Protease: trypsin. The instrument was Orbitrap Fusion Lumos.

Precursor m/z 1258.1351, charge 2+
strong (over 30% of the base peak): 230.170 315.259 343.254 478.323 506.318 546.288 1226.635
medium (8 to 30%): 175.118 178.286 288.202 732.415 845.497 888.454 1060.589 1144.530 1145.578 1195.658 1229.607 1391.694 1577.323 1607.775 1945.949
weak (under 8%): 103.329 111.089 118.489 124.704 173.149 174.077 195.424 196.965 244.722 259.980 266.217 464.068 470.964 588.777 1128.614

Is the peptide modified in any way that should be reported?
Yes (a TMT 6/10/11-plex tag on the N-terminus and oxidation on M9).

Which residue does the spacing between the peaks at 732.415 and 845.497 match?
The spacing comes out at 113.082. That corresponds to leucine or isoleucine (L/I), residue mass 113.084.

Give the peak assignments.
175.118 y1 +R; 288.202 y2 +I; 546.288 y4 +EE; 1145.578 y10; 343.254 b1 +[TMT6plex]-L; 506.318 b2 +Y; 732.415 b4 +PE; 845.497 b5 +L; 1060.589 b7 +SQ; 1945.949 y17-CH4SO; 315.259 a1; 478.323 a2; 230.170 cleaved tag

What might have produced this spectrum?
[TMT6plex]-LYPELSQYM[Oxidation]GLSLNDEEIR, probability 99%